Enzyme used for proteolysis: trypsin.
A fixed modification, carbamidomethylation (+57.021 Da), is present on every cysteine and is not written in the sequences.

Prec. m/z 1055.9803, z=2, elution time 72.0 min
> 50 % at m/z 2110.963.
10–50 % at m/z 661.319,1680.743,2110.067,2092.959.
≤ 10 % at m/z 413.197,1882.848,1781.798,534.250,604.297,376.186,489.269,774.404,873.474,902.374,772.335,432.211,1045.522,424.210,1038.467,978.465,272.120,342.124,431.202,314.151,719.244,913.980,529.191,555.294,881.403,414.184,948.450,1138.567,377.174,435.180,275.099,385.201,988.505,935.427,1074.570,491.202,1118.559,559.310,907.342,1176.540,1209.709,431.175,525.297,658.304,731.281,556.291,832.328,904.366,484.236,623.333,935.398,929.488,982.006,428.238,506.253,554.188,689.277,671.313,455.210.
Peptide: EVTTPEDYMGDVIGDINSR
Certainty: 0.99
Mods: none | Theoretical neutral mass: 2109.9525 Da | Mass error: -3.0 ppm | Backbone bonds with an ion: 13 of 18 | Neutral mass: 2109.946 Da | Cleavage: one end was not made by the enzyme
Peaks accounted for:
- 272.120: int. GDV
- 376.186: y3
- 413.197: b4-H2O
- 489.269: y4
- 604.297: y5
- 661.319: y6
- 772.335: b7
- 774.404: y7
- 873.474: y8
- 935.398: b8
- 988.505: y9
- 1045.522: y10
- 1176.540: y11
- 1680.743: y15
- 1781.798: y16
- 1882.848: y17